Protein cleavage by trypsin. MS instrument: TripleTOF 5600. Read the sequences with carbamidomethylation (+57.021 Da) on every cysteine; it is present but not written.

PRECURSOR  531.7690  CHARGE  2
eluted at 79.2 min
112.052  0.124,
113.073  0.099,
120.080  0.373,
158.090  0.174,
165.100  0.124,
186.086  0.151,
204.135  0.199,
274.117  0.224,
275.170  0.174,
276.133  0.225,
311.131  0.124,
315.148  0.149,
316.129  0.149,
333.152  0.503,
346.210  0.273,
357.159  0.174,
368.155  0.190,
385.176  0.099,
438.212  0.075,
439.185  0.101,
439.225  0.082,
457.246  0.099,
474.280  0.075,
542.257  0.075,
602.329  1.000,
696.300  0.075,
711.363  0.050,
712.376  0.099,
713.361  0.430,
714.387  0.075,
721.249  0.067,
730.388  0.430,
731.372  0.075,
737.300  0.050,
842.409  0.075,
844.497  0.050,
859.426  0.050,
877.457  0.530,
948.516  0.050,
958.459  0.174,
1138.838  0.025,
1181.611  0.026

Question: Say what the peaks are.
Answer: immonium F (120.08), a2+ (158.09), b2+ (186.09), y2+ (204.14), y3+ (275.17), int FQ (276.13), b3-H2O+ (315.15), b3-NH3+ (316.13), b3+ (333.15), y4+ (346.21), y9++ (439.23), y5-NH3+ (457.25), y7+ (602.33), y8-NH3+ (713.36), y8+ (730.39), y9+ (877.46)

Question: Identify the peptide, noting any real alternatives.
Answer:
  NAFQAGQAAGK	0.99

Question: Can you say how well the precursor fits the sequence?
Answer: The calculated m/z comes out at 531.7700, for an error of -1.8 ppm.

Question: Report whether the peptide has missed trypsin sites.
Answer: No missed cleavages.

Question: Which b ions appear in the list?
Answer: b2 and b3.